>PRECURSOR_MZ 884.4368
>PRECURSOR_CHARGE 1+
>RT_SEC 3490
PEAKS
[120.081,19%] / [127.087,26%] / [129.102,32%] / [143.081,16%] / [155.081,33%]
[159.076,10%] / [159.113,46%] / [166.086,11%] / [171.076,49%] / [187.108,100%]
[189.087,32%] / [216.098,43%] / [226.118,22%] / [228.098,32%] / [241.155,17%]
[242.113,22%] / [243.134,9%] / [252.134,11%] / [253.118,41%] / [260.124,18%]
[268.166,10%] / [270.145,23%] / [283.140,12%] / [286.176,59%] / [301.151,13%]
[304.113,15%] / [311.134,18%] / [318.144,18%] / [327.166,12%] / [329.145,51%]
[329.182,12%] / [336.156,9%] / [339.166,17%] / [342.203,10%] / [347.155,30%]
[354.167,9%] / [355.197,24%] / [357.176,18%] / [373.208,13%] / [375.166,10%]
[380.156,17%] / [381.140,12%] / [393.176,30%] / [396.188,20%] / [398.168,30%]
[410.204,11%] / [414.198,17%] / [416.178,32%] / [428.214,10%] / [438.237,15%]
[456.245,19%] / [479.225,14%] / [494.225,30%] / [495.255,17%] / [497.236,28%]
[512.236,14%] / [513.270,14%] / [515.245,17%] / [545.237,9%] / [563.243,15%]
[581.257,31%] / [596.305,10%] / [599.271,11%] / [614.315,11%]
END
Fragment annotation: immonium F = 120.081; a2+ = 159.113; y1+ = 166.086; b2+ = 187.108; int(TGT-H2O) = 242.113; y2+ = 253.118; int(TGT) = 260.124; b3+ = 286.176; y3-H2O+ = 336.156; int(STGT) = 347.155; y3+ = 354.167; b4-H2O+ = 355.197; b4+ = 373.208; y4-H2O+ = 393.176; b5-H2O+ = 456.245; y5-H2O+ = 494.225; y5+ = 512.236; b6-H2O+ = 513.270; y6-H2O+ = 581.257; y6+ = 599.271; b7-H2O+ = 614.315
Potential peptides:
#1 SVVSTGTSF 99%
Modified residues: none; Chemical formula: C38H61N9O15; Calculated monoisotopic mass: 883.4287 Da; Mass error: +0.9 ppm; Intensity explained: 40%; Backbone bonds with an ion: 6 of 8; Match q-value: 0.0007; Source protein: Mitochondrial antiviral-signaling protein (MAVS, Q7Z434); Location: 246-254; Neutral mass: 883.430 Da; Residues whose order the peaks leave open: S1-V2, T5-G6

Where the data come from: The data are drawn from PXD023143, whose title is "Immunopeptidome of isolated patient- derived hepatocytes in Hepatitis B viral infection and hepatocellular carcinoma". organism=Homo sapiens. The sample: extract: HLA-I bound peptides (immunoprecipitation). Measurement was carried out with no protease digestion. Acquisition: HCD on Orbitrap Fusion Lumos.